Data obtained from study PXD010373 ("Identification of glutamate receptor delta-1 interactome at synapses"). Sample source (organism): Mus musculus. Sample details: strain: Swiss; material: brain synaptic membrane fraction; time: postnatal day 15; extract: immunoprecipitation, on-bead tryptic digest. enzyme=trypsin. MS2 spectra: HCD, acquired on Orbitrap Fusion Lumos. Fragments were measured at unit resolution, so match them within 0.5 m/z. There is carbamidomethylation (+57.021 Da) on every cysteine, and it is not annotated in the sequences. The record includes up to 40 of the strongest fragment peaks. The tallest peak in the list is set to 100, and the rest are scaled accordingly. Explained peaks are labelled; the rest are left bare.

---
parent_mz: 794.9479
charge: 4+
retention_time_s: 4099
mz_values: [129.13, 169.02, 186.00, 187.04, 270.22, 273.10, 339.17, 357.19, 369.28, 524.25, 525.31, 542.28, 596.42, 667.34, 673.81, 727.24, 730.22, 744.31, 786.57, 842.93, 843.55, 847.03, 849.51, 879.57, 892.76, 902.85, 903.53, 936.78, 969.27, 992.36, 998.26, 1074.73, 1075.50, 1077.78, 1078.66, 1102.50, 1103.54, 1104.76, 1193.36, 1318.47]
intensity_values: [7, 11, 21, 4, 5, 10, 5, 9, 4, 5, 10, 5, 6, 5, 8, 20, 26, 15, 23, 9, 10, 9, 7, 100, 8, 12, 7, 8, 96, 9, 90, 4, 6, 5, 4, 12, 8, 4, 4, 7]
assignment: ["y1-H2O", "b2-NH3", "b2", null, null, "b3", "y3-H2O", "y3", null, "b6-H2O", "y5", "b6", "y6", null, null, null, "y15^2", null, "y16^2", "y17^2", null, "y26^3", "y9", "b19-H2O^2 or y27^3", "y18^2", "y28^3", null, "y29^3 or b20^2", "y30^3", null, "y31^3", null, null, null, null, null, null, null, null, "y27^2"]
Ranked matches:
- GQSPTAPGPTKDQGAVLLGPVKDLGPVAPAPIK 99%
Modifications: none
Formula: C143H238N38O43
Calculated monoisotopic mass: 3175.7605 Da
Intensity explained: 78%
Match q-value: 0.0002
Taxon: Mus musculus